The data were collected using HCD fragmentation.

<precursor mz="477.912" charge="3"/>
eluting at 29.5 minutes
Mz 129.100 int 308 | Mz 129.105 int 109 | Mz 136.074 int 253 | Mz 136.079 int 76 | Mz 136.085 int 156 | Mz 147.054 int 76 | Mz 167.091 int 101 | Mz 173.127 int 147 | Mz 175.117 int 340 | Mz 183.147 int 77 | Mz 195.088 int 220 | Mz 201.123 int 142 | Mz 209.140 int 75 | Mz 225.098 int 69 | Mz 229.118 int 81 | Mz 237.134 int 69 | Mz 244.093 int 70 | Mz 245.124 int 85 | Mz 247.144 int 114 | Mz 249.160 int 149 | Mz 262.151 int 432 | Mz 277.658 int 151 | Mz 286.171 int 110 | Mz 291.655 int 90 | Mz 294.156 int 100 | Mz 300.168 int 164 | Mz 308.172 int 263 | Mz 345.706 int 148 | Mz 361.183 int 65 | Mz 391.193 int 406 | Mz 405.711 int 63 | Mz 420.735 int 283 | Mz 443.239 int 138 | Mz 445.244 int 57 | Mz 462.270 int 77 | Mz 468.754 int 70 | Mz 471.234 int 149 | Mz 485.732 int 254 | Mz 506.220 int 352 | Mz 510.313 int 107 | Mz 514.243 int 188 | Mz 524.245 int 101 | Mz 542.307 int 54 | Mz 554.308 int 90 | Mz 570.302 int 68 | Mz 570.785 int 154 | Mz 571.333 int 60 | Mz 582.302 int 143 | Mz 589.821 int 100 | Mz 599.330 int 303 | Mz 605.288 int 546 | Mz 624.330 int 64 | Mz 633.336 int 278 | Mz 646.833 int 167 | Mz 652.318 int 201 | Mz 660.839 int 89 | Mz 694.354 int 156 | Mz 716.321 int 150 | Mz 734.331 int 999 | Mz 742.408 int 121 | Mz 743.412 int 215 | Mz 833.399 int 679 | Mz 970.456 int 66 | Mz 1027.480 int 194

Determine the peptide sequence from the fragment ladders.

Precursor m/z 477.912 at 3+ works out to 1430.714 Da neutral mass.

y fragments, read from the C-terminus, starting with one water and one proton (19.018):
y1 175.117: +156.099 = R
y2 262.151: +87.034 = S
y3 391.193: +129.042 = E
y4 506.220: +115.027 = D
y5 605.288: +99.068 = V
y6 734.331: +129.043 = E
y7 833.399: +99.068 = V
y8 970.456: +137.057 = H
y9 1027.480: +57.024 = G
Subtracting the last y ion from MH+: 404.24 = a gap of unknown composition

b ladder, read from the N-terminal end, beginning with a proton (1.007):
b 462.270: +461.263 = a gap of unknown composition
b 599.330: +137.060 = H

Combined: [404.24 Da]GHVEVDESR. These steps give only the mass of each gap.

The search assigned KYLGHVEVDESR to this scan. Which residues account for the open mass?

KYL accounts for the 404.24 gap (calc. 404.242).
Whole peptide: calculated 1430.715 Da, measured 1430.714.

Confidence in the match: 0.99
Peak identities: 136.074 (immonium Y) | 167.091 (internal-GH-CO) | 175.117 (y(1)) | 195.088 (internal-GH) | 201.123 (internal-VE-CO) | 209.140 (internal-HV-CO) | 229.118 (internal-VE) | 237.134 (internal-HV) | 245.124 (y(2)-NH3) | 262.151 (y(2)) | 291.655 (b(5)-NH3^2) | 294.156 (internal-GHV) | 300.168 (b(5)^2) | 308.172 (internal-LGH) | 391.193 (y(3)) | 405.711 (b(7)-NH3^2) | 445.244 (b(4)-NH3) | 462.270 (b(4)) | 471.234 (internal-YLGH) | 485.732 (y(8)^2) | 506.220 (y(4)) | 514.243 (y(9)^2) | 570.785 (y(10)^2) | 571.333 (a(5)) | 582.302 (b(5)-NH3) | 599.330 (b(5)) | 605.288 (y(5)) | 652.318 (y(11)^2) | 716.321 (y(6)-H2O) | 734.331 (y(6)) | 833.399 (y(7)) | 970.456 (y(8)) | 1027.480 (y(9))